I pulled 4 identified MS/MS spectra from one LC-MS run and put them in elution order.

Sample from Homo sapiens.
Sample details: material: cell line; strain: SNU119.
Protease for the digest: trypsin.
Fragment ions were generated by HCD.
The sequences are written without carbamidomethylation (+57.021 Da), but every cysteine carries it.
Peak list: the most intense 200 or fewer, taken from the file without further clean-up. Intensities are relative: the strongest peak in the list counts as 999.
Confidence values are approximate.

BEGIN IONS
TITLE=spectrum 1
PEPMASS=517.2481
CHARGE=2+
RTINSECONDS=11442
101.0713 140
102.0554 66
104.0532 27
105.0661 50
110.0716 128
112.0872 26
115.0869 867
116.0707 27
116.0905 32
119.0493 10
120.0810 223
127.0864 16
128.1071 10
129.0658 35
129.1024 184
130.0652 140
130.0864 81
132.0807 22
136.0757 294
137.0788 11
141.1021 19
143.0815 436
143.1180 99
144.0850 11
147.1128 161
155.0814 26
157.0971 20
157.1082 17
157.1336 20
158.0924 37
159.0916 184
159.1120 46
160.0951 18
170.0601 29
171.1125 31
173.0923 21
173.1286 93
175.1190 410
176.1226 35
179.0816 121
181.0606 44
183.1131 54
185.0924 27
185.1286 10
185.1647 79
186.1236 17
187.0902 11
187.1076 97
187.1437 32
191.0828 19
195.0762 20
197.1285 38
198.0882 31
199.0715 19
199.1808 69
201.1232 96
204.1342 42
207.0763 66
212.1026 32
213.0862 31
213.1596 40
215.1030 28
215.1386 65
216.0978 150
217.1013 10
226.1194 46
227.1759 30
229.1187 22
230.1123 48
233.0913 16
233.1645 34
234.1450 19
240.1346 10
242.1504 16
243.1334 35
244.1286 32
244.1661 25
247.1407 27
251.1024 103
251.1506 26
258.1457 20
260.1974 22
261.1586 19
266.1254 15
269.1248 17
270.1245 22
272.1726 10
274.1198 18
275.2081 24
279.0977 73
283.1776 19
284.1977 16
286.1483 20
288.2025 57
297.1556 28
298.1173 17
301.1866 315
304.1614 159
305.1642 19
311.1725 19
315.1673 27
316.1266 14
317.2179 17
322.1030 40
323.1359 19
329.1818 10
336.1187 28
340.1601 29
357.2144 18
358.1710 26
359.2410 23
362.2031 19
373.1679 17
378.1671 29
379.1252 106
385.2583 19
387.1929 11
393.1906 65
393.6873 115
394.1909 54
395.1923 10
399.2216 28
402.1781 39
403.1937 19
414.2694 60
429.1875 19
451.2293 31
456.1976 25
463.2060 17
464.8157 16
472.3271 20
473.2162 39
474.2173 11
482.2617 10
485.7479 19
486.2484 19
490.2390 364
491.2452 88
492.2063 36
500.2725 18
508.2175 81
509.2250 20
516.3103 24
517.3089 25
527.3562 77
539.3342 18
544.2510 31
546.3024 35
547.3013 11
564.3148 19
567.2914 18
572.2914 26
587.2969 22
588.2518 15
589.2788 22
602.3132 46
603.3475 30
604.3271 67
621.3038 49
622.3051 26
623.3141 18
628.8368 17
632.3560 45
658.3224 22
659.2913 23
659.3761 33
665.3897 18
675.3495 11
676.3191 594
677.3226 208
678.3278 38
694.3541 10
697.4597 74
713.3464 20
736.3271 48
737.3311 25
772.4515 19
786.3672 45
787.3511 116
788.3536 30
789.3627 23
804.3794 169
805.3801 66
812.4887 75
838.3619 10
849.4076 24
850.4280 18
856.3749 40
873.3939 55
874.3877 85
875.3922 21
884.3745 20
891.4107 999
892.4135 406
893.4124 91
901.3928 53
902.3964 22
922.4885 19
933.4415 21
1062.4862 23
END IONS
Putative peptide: (carb)-VSQWWER, 99%
Ions assigned:
- y6, 891.4107
- a1, 115.0869
- y4, 676.3191
- b1, 143.0815
- y1, 175.1190
- y6 M+1, 892.4135
- y3, 490.2390
- y4 M+1, 677.3226
- imm. W, 159.0916
- y5, 804.3794
- y2, 304.1614
- internal SQ, 216.0978
- imm. Q, 101.0713
- y5-NH3, 787.3511
- y5-H2O 2+, 393.6873
- y6 M+2, 893.4124
- y3 M+1, 491.2452
- y6-NH3, 874.3877
- imm. E, 102.0554
- y5 M+1, 805.3801
- y6-H2O, 873.3939
- y5-H2O 2+ M+1, 394.1909
- b2, 230.1123
- y5-H2O, 786.3672
- internal SQW, 402.1781
- y3-NH3, 473.2162
- y4 M+2, 678.3278
- y1-NH3, 158.0924
- y1 M+1, 176.1226
- a1 M+1, 116.0905
- b2-H2O, 212.1026
- internal SQ-H2O, 198.0882
- b4, 544.2510
- y5-NH3 M+1, 788.3536
- b3-H2O, 340.1601
- b3, 358.1710
- imm. R-NH3, 112.0872
- y5-NH3 M+2, 789.3627
- y4-NH3, 659.2913
- y6-NH3 M+1, 875.3922
- y2-H2O, 286.1483
- y2 M+1, 305.1642
- imm. W M+1, 160.0951
- internal WW, 373.1679
- internal WE-H2O, 298.1173
- y1-H2O, 157.1082
- internal SQWW, 588.2518
- internal WE, 316.1266
- y3-NH3 M+1, 474.2173
- b1 M+1, 144.0850
- internal SQ M+1, 217.1013

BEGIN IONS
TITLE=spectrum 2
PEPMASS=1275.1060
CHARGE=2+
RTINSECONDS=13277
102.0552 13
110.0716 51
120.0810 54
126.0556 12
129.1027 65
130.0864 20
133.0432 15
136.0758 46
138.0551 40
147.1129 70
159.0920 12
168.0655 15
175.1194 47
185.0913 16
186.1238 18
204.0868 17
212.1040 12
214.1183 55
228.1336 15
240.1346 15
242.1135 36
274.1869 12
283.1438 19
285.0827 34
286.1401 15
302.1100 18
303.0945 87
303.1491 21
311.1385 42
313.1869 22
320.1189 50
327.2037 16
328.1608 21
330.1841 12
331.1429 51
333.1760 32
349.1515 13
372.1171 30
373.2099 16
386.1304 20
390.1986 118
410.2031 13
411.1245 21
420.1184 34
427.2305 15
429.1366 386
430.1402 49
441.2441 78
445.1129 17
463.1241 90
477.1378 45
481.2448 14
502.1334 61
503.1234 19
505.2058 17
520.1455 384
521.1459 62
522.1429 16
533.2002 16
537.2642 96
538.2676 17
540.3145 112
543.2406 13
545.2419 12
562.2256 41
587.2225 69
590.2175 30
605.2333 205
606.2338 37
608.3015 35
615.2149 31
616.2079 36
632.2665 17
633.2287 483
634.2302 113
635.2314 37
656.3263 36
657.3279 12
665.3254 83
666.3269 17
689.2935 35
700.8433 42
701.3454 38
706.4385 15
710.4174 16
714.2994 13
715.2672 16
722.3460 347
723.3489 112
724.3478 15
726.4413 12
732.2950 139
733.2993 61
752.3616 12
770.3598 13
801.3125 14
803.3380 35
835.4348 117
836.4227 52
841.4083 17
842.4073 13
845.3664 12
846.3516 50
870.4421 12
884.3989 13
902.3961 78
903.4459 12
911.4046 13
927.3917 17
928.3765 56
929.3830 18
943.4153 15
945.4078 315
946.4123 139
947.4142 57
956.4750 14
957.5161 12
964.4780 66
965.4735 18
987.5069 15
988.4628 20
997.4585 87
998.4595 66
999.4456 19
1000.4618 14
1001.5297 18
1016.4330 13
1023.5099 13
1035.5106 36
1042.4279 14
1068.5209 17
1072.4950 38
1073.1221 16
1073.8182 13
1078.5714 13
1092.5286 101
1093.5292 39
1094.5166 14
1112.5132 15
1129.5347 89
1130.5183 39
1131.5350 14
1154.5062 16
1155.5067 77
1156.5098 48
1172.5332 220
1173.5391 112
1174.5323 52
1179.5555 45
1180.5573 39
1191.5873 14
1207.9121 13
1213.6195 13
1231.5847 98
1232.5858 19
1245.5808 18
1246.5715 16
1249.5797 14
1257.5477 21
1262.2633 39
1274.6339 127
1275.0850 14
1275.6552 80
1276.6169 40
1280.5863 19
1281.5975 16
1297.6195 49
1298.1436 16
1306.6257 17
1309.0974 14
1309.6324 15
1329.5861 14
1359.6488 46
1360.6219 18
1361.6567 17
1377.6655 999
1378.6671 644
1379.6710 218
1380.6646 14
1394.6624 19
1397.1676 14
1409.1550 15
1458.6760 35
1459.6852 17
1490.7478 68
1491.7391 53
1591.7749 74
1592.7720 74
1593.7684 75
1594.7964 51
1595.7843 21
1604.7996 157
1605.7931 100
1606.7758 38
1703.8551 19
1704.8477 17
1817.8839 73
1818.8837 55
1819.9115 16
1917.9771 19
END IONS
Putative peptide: (carb)-GSDCGIVNVNIPTSGAEIGGAFGGEK, 99%
Ions assigned:
- y15, 1377.6655
- y15 M+1, 1378.6671
- b6, 633.2287
- b5, 520.1455
- y8, 722.3460
- b9, 945.4078
- b11, 1172.5332
- y15 M+2, 1379.6710
- a6, 605.2333
- y17, 1604.7996
- b7, 732.2950
- b9 M+1, 946.4123
- y4, 390.1986
- y9, 835.4348
- b6 M+1, 634.2302
- b11 M+1, 1173.5391
- y8 M+1, 723.3489
- y12, 1092.5286
- y17 M+1, 1605.7931
- y5, 537.2642
- b4, 463.1241
- b3, 303.0945
- y7, 665.3254
- internal NVNI, 441.2441
- b11-NH3, 1155.5067
- y19, 1817.8839
- y1, 147.1129
- y16, 1490.7478
- y10, 964.4780
- y1-H2O, 129.1027
- b5 M+1, 521.1459
- b5-H2O, 502.1334
- b7 M+1, 733.2993
- b9 M+2, 947.4142
- b9-NH3, 928.3765
- y19 M+1, 1818.8837
- internal VN, 214.1183
- imm. F, 120.0810
- y16 M+1, 1491.7391
- b11 M+2, 1174.5323
- internal CGI, 331.1429
- b8, 846.3516
- b11-NH3 M+1, 1156.5098
- y15-H2O, 1359.6488
- y13, 1179.5555
- y13 M+1, 1180.5573
- y12 M+1, 1093.5292
- a6 M+1, 606.2338
- b6 M+2, 635.2314
- y11, 1035.5106
- y6, 608.3015
- internal SDCG, 420.1184
- b3-H2O, 285.0827
- y3, 333.1760
- b6-H2O, 615.2149
- internal VNV, 313.1869
- internal NVN, 328.1608
- y1-NH3, 130.0864
- y18, 1703.8551
- y10 M+1, 965.4735
- internal VN-CO, 186.1238
- b9-NH3 M+1, 929.3830
- y15-NH3, 1360.6219
- y5 M+1, 538.2676
- y7 M+1, 666.3269
- b9-H2O, 927.3917
- y18 M+1, 1704.8477
- b4-H2O, 445.1129
- internal IVN, 327.2037
- imm. C(cam), 133.0432
- y8 M+2, 724.3478
- internal NI, 228.1336
- internal VNVN, 427.2305
- internal PTS, 286.1401
- y15 M+3, 1380.6646
- b10-NH3, 1042.4279
- imm. E, 102.0552
- internal PTSGAE, 543.2406

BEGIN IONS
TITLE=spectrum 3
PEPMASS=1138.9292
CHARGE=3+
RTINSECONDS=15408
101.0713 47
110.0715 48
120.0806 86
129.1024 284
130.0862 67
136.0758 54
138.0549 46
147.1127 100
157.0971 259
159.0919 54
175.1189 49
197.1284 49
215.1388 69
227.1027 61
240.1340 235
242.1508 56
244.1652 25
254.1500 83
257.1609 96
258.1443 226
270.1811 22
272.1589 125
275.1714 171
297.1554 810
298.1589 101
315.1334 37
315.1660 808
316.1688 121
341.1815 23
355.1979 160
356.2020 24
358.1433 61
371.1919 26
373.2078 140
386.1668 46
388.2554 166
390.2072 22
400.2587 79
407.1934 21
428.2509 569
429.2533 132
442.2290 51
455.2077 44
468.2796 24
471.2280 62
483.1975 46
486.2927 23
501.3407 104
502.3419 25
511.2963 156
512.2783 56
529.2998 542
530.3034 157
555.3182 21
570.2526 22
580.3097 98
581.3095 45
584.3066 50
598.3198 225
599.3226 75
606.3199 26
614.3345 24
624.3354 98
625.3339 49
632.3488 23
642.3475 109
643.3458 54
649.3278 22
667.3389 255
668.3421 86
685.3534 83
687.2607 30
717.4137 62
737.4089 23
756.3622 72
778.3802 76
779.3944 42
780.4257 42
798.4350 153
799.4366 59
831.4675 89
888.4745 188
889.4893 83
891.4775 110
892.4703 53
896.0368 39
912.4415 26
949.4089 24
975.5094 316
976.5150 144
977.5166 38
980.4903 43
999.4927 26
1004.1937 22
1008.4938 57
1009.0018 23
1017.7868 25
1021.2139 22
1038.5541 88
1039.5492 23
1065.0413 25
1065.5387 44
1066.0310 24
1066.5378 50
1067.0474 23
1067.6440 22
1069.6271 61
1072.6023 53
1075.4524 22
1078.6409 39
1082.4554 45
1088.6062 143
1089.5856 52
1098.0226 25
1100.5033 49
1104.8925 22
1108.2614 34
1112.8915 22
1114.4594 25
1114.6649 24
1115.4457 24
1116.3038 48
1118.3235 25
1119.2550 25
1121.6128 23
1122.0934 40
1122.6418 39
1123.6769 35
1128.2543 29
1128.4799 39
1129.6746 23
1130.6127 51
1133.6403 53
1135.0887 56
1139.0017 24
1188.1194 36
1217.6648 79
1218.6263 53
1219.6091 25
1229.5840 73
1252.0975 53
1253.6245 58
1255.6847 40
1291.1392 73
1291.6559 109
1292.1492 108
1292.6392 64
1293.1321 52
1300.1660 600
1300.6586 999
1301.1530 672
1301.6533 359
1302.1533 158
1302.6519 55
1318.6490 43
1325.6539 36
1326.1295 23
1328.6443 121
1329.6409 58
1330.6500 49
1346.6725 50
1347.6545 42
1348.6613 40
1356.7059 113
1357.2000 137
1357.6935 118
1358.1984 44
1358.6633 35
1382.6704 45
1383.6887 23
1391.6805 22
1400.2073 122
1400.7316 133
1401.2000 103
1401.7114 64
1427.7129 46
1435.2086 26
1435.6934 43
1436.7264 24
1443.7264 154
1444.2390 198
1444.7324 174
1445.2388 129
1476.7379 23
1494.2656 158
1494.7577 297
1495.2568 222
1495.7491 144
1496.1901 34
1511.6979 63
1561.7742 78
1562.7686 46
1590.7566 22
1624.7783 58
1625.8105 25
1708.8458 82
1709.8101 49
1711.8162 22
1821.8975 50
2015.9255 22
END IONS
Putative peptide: (carb)-LTGLTSSIPEMILGHLFSQEELSGNSELIQK, 99%
Ions assigned:
- y23 2+ M+1, 1300.6586
- b3-H2O, 297.1554
- b3, 315.1660
- y23 2+ M+2, 1301.1530
- y23 2+, 1300.1660
- b4, 428.2509
- b5, 529.2998
- y23 2+ M+3, 1301.6533
- y9, 975.5094
- y27 2+ M+1, 1494.7577
- a1, 129.1024
- b1, 157.0971
- b2-H2O, 240.1340
- b2, 258.1443
- b6-H2O, 598.3198
- y27 2+ M+2, 1495.2568
- y26 2+ M+1, 1444.2390
- y8, 888.4745
- y26 2+ M+2, 1444.7324
- y2, 275.1714
- y3, 388.2554
- y27 2+, 1494.2656
- b5 M+1, 530.3034
- b5-H2O, 511.2963
- y26 2+, 1443.7264
- b8-H2O, 798.4350
- y27 2+ M+3, 1495.7491
- y9 M+1, 976.5150
- y10, 1088.6062
- internal TGLT, 373.2078
- y24 2+ M+1, 1357.2000
- b4 M+1, 429.2533
- y26 2+ M+3, 1445.2388
- internal TGL, 272.1589
- y25 2+, 1400.2073
- y12-H2O, 1328.6443
- b3 M+1, 316.1688
- y24 2+ M+2, 1357.6935
- y24 2+, 1356.7059
- y4, 501.3407
- b3-H2O M+1, 298.1589
- y1, 147.1127
- y2-H2O, 257.1609
- y7, 831.4675
- imm. F, 120.0806
- internal TGL-H2O, 254.1500
- b7-H2O, 685.3534
- y15, 1708.8458
- a4, 400.2587
- y14, 1561.7742
- b6-H2O M+1, 599.3226
- y23-H2O 2+, 1291.1392
- internal LT, 215.1388
- y1-NH3, 130.0862
- internal IPEM, 471.2280
- y6, 717.4137
- internal PEM, 358.1433
- internal PE, 227.1027
- b8-H2O M+1, 799.4366
- y12-H2O M+1, 1329.6409
- y18 2+, 1008.4938
- internal IQ, 242.1508
- y16, 1821.8975
- y19 2+ M+3, 1066.5378
- internal PEMIL, 584.3066
- y12, 1346.6725
- internal LT-H2O, 197.1284
- y12-H2O M+2, 1330.6500
- imm. H, 110.0715
- imm. Q, 101.0713
- y14 M+1, 1562.7686
- y19 2+ M+1, 1065.5387
- y24 2+ M+3, 1358.1984
- y9 M+2, 977.5166
- y26-NH3 2+, 1435.2086
- y18-H2O 2+, 999.4927
- y19 2+, 1065.0413
- b30-H2O 2+, 1625.8105
- y4 M+1, 502.3419
- y19 2+ M+2, 1066.0310
- y18 2+ M+1, 1009.0018
- y25-NH3 2+, 1391.6805

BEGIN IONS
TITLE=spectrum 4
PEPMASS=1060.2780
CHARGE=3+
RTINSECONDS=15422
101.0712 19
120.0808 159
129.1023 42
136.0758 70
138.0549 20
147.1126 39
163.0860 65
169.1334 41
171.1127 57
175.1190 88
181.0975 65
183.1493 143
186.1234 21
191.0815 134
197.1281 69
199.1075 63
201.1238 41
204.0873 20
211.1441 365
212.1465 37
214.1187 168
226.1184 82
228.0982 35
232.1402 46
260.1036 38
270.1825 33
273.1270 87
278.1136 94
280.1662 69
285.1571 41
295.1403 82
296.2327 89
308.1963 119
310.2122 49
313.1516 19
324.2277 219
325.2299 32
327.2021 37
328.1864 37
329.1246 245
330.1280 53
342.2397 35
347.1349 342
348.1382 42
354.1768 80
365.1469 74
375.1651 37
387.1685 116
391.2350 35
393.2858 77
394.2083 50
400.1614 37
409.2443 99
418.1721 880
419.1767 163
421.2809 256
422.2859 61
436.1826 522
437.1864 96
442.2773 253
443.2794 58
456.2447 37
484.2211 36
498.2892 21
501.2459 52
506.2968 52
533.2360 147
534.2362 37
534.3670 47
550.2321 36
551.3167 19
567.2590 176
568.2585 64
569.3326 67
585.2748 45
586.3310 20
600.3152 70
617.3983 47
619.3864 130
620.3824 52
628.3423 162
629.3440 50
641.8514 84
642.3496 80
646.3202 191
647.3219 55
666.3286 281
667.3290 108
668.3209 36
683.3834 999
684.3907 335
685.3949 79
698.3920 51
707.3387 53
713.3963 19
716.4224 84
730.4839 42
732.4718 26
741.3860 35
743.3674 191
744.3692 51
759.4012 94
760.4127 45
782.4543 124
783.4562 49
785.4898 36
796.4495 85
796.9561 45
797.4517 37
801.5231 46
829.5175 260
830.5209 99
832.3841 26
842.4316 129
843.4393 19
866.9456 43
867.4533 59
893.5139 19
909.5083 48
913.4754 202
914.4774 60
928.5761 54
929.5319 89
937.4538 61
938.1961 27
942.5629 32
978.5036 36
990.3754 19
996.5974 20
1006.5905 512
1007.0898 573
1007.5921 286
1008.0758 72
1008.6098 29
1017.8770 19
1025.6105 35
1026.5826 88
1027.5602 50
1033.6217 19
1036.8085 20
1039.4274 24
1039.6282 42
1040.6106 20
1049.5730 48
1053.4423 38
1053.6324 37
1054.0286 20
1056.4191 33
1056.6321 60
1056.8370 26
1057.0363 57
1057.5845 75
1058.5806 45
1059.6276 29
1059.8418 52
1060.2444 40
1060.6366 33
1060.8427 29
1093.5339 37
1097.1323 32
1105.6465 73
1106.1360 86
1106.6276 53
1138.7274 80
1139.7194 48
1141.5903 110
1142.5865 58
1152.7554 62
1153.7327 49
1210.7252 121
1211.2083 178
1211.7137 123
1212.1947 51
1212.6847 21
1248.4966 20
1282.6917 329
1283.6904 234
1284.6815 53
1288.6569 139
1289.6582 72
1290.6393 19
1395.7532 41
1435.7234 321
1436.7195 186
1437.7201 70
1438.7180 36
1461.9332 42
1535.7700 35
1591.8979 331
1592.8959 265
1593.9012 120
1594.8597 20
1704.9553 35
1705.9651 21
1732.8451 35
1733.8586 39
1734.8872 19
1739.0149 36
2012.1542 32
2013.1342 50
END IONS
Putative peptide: (carb)-FSSAPLIPLPTPPIIPVLPQQFVPPTNVR, 99%
Ions assigned:
- y6, 683.3834
- b4-H2O, 418.1721
- y18 2+ M+1, 1007.0898
- b4, 436.1826
- y18 2+, 1006.5905
- internal PL, 211.1441
- b3-H2O, 347.1349
- y6 M+1, 684.3907
- y14, 1591.8979
- y11, 1282.6917
- y18 2+ M+2, 1007.5921
- y14 M+1, 1592.8959
- internal PLIP, 421.2809
- y11 M+1, 1283.6904
- internal PLI, 324.2277
- b6, 646.3202
- internal NV, 214.1187
- b4-H2O M+1, 419.1767
- imm. F, 120.0808
- b5, 533.2360
- internal PL-CO, 183.1493
- b1, 191.0815
- internal PTPPII, 619.3864
- y7, 782.4543
- y14 M+2, 1593.9012
- internal PLP, 308.1963
- internal PLPT, 409.2443
- b4 M+1, 437.1864
- b7, 759.4012
- b2, 278.1136
- y1, 175.1190
- y14 2+, 796.4495
- y11 2+, 641.8514
- internal PTN-H2O, 295.1403
- internal PQ, 226.1184
- y11 2+ M+1, 642.3496
- internal PQQ, 354.1768
- y6 M+2, 685.3949
- y9, 1057.5845
- b3, 365.1469
- y20 2+, 1105.6465
- internal PQQFV, 600.3152
- internal PV, 197.1281
- internal PT-H2O, 181.0975
- a1, 163.0860
- internal PT, 199.1075
- internal PLIP M+1, 422.2859
- internal PT-CO, 171.1127
- b6 M+1, 647.3219
- internal PLPTP, 506.2968
- internal PQQF, 501.2459
- y12 2+, 698.3920
- internal IPV, 310.2122
- y7 M+1, 783.4562
- internal PPIIPV, 617.3983
- internal PLIPL, 534.3670
- y9 M+1, 1058.5806
- y14 2+ M+1, 796.9561
- b3-H2O M+1, 348.1382
- internal PV-CO, 169.1334
- y5-NH3 2+, 285.1571
- b2-H2O, 260.1036
- b5 M+1, 534.2362
- y14 2+ M+2, 797.4517
- internal PL M+1, 212.1465
- y20-NH3 2+, 1097.1323
- internal PLI M+1, 325.2299
- y18, 2012.1542
- internal NV-CO, 186.1234
- y5, 586.3310
- imm. Q, 101.0712
- internal PTN, 313.1516